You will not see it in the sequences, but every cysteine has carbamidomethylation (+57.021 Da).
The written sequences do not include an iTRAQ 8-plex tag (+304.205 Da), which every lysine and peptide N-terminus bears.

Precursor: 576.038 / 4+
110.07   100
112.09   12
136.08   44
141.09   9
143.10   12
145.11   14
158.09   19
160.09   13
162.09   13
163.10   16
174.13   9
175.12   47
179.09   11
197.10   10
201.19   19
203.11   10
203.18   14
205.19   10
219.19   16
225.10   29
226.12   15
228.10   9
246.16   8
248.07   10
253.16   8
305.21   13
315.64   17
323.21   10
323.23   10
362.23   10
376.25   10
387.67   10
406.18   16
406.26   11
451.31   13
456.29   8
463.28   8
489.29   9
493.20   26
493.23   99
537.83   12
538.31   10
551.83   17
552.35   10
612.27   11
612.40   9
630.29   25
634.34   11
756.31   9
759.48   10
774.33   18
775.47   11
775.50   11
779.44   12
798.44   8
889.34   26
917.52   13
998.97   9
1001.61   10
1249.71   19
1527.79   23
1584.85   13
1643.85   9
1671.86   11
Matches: {"TTIRPQTFYDGSHSCAR": 0.99}
Chemical formula: C91[13C]7H153N30[15N]O31S; Calculated mass: 2300.1275 Da; Intensity explained: 58%; Cleavages seen: 11 of 16; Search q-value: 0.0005; Protein match: S-methyl-5'-thioadenosine phosphorylase (MTAP, A0ABI7Y5T0); Position in protein: 117-133; Order not shown by the fragments: T2-Q6, S14-C15
Ion assignments:
110.07   100 immonium H
112.09   12 n/a
136.08   44 immonium Y
141.09   9 n/a
143.10   12 n/a
145.11   14 n/a
158.09   19 y1-NH3+
160.09   13 n/a
162.09   13 n/a
163.10   16 n/a
174.13   9 n/a
175.12   47 y1+
179.09   11 n/a
197.10   10 internal SH-CO
201.19   19 n/a
203.11   10 n/a
203.18   14 n/a
205.19   10 n/a
219.19   16 n/a
225.10   29 internal SH
226.12   15 internal PQ
228.10   9 n/a
246.16   8 y2+
248.07   10 internal SC
253.16   8 n/a
305.21   13 intact tag
315.64   17 y5++
323.21   10 n/a
323.23   10 n/a
362.23   10 n/a
376.25   10 n/a
387.67   10 y7++
406.18   16 n/a
406.26   11 b1+
451.31   13 n/a
456.29   8 n/a
463.28   8 n/a
489.29   9 n/a
493.20   26 n/a
493.23   99 y4+
537.83   12 n/a
538.31   10 n/a
551.83   17 b7++
552.35   10 n/a
612.27   11 y5-H2O+
612.40   9 n/a
630.29   25 y5+
634.34   11 n/a
756.31   9 y7-H2O+
759.48   10 b4-NH3+
774.33   18 y7+
775.47   11 n/a
775.50   11 n/a
779.44   12 n/a
798.44   8 n/a
889.34   26 y8+
917.52   13 n/a
998.97   9 n/a
1001.61   10 b6+
1249.71   19 b8+
1527.79   23 b10+
1584.85   13 b11+
1643.85   9 n/a
1671.86   11 b12+

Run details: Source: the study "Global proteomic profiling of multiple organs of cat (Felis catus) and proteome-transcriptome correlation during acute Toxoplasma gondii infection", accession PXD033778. This one is from Felis catus. Recorded for this sample: time: 7 days post-infection. The proteins had been digested by trypsin. Mass spectrometer used: TripleTOF 5600.